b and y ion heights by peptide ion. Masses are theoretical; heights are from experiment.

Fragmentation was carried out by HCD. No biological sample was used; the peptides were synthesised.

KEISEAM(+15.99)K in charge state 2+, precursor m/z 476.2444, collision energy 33
147.113|100 (y1)
258.145|29 (b2)
294.148|48 (y2)
365.185|43 (y3)
371.229|19 (b3)
494.228|14 (y4)
581.260|71 (y5)
587.304|14 (b5)
658.341|38 (b6)
694.344|86 (y6)
823.387|67 (y7)

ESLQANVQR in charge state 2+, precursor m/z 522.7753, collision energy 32
175.119|18 (y1)
217.082|16 (b2)
303.178|23 (y2)
330.166|2 (b3)
358.196|5 (y6++)
402.246|16 (y3)
414.738|4 (y7++)
458.225|1 (b4)
516.289|42 (y4)
587.326|100 (y5)
715.385|53 (y6)
828.469|12 (y7)
915.501|3 (y8)

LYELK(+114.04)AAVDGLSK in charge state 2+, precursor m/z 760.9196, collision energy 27
147.113|3 (y1)
234.145|10 (y2)
277.155|18 (b2)
347.229|1 (y3)
404.250|10 (y4)
406.197|25 (b3)
501.783|5 (y9++)
519.281|19 (b4)
558.325|15 (y10++)
618.346|10 (y6)
622.846|18 (y11++)
689.383|21 (y7)
704.378|23 (y12++)
760.420|59 (y8)
761.419|100 (b5)
832.456|7 (b6)
903.493|5 (b7)
1002.558|32 (y9)
1115.642|16 (y10)
1117.589|3 (b9)
1244.684|14 (y11)
1287.694|3 (b11)
1374.726|1 (b12)

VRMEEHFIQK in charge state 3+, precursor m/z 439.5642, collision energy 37
147.113|16 (y1)
256.177|11 (b2)
275.171|8 (y2)
336.695|3 (y5++)
387.217|5 (b3)
388.255|6 (y3)
391.684|100 (b6++)
465.219|15 (b7++)
516.260|29 (b4)
521.761|1 (b8++)
535.324|6 (y4)
645.302|93 (b5)
782.361|55 (b6)
929.430|7 (b7)